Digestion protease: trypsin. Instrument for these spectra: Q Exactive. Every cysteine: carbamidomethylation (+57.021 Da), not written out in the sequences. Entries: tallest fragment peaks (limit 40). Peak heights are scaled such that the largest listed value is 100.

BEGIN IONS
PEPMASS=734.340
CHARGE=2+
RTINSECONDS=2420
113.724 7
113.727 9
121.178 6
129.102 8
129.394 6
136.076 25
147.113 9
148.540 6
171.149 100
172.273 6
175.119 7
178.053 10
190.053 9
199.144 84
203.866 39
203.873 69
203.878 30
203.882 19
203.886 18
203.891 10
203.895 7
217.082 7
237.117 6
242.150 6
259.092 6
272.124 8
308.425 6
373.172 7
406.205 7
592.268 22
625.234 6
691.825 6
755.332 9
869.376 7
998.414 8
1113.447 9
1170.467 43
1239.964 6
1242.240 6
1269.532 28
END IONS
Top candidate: VVVGDENYGEGSSR (confidence 0.99)
Mods: none; Formula: C60H94N18O25; Theoretical neutral mass: 1466.6638 Da; Bond coverage: 9 of 13; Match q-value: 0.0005; Cleavage: one end was not made by the enzyme
Peak assignments:
136.076 → Imm-Y
171.149 → a_2
175.119 → y_1
199.144 → b_2
272.124 → int VGD
406.205 → y_4
592.268 → y_6
755.332 → y_7
869.376 → y_8
998.414 → y_9
1113.447 → y_10
1170.467 → y_11
1269.532 → y_12